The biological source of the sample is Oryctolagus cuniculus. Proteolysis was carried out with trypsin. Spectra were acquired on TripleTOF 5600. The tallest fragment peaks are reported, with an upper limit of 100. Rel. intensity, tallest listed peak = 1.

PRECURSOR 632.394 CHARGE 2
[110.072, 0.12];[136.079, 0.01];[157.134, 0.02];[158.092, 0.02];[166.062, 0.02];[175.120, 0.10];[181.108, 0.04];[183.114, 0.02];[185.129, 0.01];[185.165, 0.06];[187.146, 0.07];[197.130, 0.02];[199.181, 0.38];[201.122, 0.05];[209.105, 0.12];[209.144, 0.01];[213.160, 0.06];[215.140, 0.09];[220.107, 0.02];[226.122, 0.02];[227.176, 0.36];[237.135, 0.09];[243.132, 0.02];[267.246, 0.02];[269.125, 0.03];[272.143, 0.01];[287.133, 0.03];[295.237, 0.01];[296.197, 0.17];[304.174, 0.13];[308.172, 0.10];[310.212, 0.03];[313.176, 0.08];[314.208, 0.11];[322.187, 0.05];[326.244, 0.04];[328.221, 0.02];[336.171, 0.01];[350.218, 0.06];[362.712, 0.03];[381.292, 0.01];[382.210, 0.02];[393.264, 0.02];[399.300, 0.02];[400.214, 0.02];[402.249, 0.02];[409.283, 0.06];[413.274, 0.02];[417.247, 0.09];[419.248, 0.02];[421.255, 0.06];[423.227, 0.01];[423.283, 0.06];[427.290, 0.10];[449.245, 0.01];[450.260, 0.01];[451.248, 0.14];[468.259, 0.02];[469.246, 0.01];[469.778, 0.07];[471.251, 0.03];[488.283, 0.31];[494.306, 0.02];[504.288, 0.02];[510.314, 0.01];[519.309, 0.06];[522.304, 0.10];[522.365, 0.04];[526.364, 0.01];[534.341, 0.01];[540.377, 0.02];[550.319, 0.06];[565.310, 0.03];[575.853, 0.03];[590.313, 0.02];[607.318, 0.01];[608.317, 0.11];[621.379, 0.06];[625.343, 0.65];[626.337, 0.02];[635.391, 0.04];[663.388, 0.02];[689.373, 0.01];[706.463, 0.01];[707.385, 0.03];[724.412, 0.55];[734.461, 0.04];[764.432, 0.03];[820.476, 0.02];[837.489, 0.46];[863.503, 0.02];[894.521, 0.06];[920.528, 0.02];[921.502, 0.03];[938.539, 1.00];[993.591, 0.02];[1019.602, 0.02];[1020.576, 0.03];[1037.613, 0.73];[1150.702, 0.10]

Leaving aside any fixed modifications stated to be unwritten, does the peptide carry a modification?
No, none to report.

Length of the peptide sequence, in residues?
It contains 11 residues.

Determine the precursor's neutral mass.
With 1.00728 as the proton mass, (m/z − 1.00728) × 2 = 1262.773 Da.

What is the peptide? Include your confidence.
ILVTLVHALER
ID confidence: almost certain

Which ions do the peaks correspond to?
938.54 = y8 | 1037.61 = y9 | 625.34 = y5 | 724.41 = y6 | 837.49 = y7 | 199.18 = a2 | 227.18 = b2 | 488.28 = y4 | 296.20 = int LVT-H2O | 304.17 = y5-H2O^2 | 110.07 = imm(H) | 209.11 = int HA | 314.21 = int LVT | 608.32 = y5-NH3 | 427.29 = b4 | 1150.70 = y10 | 308.17 = int VHA | 175.12 = y1 | 215.14 = int TL | 237.14 = int VH | 417.25 = y3 | 313.18 = y5^2 | 469.78 = y8^2 | 187.15 = int TL-CO | 409.28 = b4-H2O | 213.16 = int LV | 350.22 = int LVH | 421.26 = int LVHA | 185.17 = int LV-CO | 519.31 = y9^2 | 201.12 = int VT | 322.19 = int HAL | 326.24 = b3 | 522.37 = b5-H2O | 181.11 = int HA-CO | 287.13 = y2-NH3 | 575.85 = y10^2 | 362.71 = y6^2 | 707.39 = y6-NH3 | 183.11 = int VT-H2O | 920.53 = y8-H2O | 1019.60 = y9-H2O | 540.38 = b5 | 820.48 = y7-NH3 | 413.27 = int VTLV | 197.13 = int TL-H2O | 158.09 = y1-NH3 | 419.25 = y7^2 | 399.30 = a4 | 157.13 = int AL-CO | 185.13 = int AL

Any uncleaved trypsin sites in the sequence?
There are none.

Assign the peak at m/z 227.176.
The ion at m/z 227.176 is b2, corresponding to the first 2 residues (IL), charge 1+.

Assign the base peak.
The peak at m/z 938.539 comes from y8, that is, the last 8 residues (TLVHALER), charge 1+.

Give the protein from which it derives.
Acetyl-CoA acetyltransferase 2 (ACAT2, G1T671), residues 362 to 372.